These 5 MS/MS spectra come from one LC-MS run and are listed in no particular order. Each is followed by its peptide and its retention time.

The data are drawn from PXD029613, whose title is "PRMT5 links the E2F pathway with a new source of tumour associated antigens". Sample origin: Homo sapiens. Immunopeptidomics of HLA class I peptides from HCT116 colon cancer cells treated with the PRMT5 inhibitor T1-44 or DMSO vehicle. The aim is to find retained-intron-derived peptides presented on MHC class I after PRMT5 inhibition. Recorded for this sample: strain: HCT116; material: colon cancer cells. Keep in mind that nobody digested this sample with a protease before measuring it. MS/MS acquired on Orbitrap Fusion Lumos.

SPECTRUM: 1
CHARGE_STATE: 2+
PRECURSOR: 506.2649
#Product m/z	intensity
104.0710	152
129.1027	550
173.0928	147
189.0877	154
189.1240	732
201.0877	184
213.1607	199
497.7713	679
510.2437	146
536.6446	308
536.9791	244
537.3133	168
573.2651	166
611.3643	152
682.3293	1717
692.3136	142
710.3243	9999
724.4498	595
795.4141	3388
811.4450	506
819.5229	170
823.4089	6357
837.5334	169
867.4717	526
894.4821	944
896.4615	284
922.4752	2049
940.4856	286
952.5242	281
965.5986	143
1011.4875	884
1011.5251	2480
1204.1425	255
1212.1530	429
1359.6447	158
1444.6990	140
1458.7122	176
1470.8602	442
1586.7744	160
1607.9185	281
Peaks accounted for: 189.1240 = y2; 811.4450 = y7; 940.4856 = y8; 201.0877 = b2; 573.2651 = b5; 710.3243 = b6; 823.4089 = b7; 922.4752 = b8; 692.3136 = b6-H2O; 173.0928 = a2; 682.3293 = a6; 795.4141 = a7; 894.4821 = a8; 1011.5251 = parent; 213.1607 = internal IV; 510.2437 = internal SREH
Candidate: AESREHIVA (near certain)
RT (min): 27.6

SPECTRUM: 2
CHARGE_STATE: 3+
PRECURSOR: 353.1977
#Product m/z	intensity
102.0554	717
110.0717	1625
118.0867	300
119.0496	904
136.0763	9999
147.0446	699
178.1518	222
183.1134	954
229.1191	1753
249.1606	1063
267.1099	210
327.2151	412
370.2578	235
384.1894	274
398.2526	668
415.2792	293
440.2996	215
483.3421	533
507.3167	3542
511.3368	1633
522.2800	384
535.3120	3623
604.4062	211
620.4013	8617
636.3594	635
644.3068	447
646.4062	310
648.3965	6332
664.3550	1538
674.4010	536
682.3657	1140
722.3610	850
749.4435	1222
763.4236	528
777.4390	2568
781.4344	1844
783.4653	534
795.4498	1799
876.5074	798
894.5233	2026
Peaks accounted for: 118.0867 = y1; 384.1894 = y3; 781.4344 = y7; 894.5233 = y8; 674.4010 = b6; 229.1191 = y2-H2O; 763.4236 = y7-H2O; 876.5074 = y8-H2O; 249.1606 = a2; 646.4062 = a6; 327.2151 = internal LGR; 398.2526 = internal GRLA; 440.2996 = internal LGRL; 102.0554 = immonium E; 110.0717 = immonium H; 136.0763 = immonium Y
Candidate: YLGRLAHEV (very likely)
RT (min): 41.4

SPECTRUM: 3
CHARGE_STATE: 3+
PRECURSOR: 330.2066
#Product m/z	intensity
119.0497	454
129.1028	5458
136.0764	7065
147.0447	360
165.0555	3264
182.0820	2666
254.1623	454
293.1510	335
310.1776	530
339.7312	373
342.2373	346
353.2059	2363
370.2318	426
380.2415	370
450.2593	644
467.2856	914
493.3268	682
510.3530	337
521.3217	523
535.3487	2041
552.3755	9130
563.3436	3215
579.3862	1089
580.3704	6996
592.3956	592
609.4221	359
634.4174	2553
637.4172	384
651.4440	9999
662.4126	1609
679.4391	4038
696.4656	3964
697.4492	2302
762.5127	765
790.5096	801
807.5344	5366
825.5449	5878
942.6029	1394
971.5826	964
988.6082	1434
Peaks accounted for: 182.0820 = y1; 310.1776 = y2; 370.2318 = b3; 467.2856 = b4; 580.3704 = b5; 679.4391 = b6; 807.5344 = b7; 293.1510 = y2-NH3; 353.2059 = b3-NH3; 450.2593 = b4-NH3; 563.3436 = b5-NH3; 662.4126 = b6-NH3; 790.5096 = b7-NH3; 342.2373 = a3; 552.3755 = a5; 651.4440 = a6; 988.6082 = parent; 136.0764 = immonium Y
Candidate: RRGPLVKY (near certain)
RT (min): 28.7

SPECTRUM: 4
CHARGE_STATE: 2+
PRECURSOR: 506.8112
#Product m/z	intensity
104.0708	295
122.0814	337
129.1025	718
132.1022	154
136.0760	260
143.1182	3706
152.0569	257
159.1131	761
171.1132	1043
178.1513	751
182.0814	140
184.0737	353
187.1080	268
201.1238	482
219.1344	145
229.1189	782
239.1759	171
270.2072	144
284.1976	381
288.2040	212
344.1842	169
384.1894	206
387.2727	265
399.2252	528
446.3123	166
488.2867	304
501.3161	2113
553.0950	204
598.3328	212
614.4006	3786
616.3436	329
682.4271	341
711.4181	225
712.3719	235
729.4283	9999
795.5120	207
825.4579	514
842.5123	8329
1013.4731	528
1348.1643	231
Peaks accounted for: 132.1022 = y1; 288.2040 = y2; 387.2727 = y3; 501.3161 = y4; 614.4006 = y5; 729.4283 = y6; 842.5123 = y7; 171.1132 = b2; 284.1976 = b3; 399.2252 = b4; 711.4181 = y6-H2O; 143.1182 = a2; 201.1238 = internal ID-CO; 229.1189 = internal ID
Candidate: GIIDINVRL (near certain)
RT (min): 76.0

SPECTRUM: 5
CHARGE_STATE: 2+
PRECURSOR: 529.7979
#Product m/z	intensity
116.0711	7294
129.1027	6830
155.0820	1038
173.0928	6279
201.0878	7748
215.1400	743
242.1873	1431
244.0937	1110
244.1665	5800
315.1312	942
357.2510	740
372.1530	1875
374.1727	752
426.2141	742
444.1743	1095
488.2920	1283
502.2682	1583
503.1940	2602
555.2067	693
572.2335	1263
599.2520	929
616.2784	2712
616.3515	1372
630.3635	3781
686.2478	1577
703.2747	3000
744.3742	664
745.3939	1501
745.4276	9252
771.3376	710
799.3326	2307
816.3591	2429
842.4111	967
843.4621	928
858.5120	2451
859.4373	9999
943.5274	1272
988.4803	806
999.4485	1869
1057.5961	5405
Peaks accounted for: 116.0711 = y1; 244.1665 = y2; 745.4276 = y6; 858.5120 = y7; 201.0878 = b2; 943.5274 = b8; 630.3635 = y5-H2O; 173.0928 = a2; 374.1727 = internal PFE; 502.2682 = internal PFEK
Candidate: AEIPFEKKP (very likely)
Probably co-isolated: AENEQMLKP [z=2] - 315.1312 = b3; 357.2510 = y3; 444.1743 = b4; 488.2920 = y4; 572.2335 = b5; 616.3515 = y5; 703.2747 = b6; 745.3939 = y6; 816.3591 = b7; 859.4373 = y7; 988.4803 = y8
RT (min): 39.3